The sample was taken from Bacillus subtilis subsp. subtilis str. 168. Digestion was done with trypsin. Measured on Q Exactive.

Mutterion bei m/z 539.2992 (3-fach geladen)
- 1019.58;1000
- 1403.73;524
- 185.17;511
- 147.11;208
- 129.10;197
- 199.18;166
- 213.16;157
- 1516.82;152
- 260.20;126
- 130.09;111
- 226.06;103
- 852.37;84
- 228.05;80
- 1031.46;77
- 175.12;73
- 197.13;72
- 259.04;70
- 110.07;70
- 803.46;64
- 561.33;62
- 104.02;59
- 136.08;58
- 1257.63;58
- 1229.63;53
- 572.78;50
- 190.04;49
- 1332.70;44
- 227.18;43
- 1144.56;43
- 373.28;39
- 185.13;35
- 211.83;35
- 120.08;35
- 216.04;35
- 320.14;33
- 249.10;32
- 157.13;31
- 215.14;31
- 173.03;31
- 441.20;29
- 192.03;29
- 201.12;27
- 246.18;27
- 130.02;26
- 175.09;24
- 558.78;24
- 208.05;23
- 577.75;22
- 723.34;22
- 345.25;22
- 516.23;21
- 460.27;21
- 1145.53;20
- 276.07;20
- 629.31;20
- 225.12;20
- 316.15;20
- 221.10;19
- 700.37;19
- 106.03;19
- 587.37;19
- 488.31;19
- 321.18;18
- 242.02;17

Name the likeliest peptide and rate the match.
- VLAMNRGEKEDILK, confident

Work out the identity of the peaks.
[(147.11, "y1+"), (260.20, "y2+"), (373.28, "y3+"), (488.31, "y4+"), (1332.70, "y11+"), (1403.73, "y12+"), (1516.82, "y13+"), (213.16, "b2+"), (129.10, "y1-H2O+"), (130.09, "y1-NH3+"), (185.17, "a2+")]

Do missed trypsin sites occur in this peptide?
After R6 and K9; 2 in total.

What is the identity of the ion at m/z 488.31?
m/z 488.31 is assigned as y4+, that is, the last 4 residues (DILK), charge 1+.

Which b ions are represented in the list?
b2.

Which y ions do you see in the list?
y1, y2, y3, y4, y11, y12 and y13.